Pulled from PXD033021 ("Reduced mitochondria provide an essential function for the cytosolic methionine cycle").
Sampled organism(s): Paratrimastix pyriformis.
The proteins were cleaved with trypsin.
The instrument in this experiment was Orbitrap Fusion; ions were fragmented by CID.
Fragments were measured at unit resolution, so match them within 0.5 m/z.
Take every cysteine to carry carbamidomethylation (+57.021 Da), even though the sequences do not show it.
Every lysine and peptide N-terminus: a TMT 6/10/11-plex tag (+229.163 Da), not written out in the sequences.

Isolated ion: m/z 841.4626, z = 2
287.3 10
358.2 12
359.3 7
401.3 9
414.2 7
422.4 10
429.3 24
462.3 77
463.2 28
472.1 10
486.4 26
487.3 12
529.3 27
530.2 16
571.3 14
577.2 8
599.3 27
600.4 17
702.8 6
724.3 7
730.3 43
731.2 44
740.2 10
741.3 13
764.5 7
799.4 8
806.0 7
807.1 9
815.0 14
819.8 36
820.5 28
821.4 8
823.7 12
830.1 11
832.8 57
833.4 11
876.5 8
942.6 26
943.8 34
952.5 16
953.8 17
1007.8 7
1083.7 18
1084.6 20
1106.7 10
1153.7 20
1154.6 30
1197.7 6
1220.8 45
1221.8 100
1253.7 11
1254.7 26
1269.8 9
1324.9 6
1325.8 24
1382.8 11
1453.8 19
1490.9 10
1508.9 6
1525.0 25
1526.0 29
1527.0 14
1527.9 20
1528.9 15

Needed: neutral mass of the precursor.
Evaluating 2 × (m/z − 1.00728) gives 1680.911 Da.

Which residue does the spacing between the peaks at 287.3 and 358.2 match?
The distance between the peaks is 70.9, which fits the residue mass of alanine (A), 71.0.

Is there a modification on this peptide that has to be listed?
The answer is no.

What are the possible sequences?
GAAGIMLVYDSTVR
Probability: 0.99

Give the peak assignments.
- 287.3: b1
- 358.2: b2
- 401.3: a3
- 429.3: b3
- 462.3: y4
- 463.2: y4 isotope
- 486.4: b4
- 571.3: a5
- 577.2: y5
- 599.3: b5
- 730.3: b6
- 740.2: y6
- 832.8: precursor-H2O++
- 942.6: b8
- 952.5: y8
- 1083.7: y9
- 1220.8: b10
- 1253.7: y11
- 1324.9: y12

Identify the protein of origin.
Ras-related protein RAB1BV (PAPYR_5738, A0ABQ8UM17), residues 81 to 94.

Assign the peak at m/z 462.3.
Ion: y4. m/z: 462.3. Corresponds to the last 4 residues (STVR), charge 1+.

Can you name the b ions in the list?
b1, b2, b3, b4, b5, b6, b8 and b10.

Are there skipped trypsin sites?
No missed cleavages.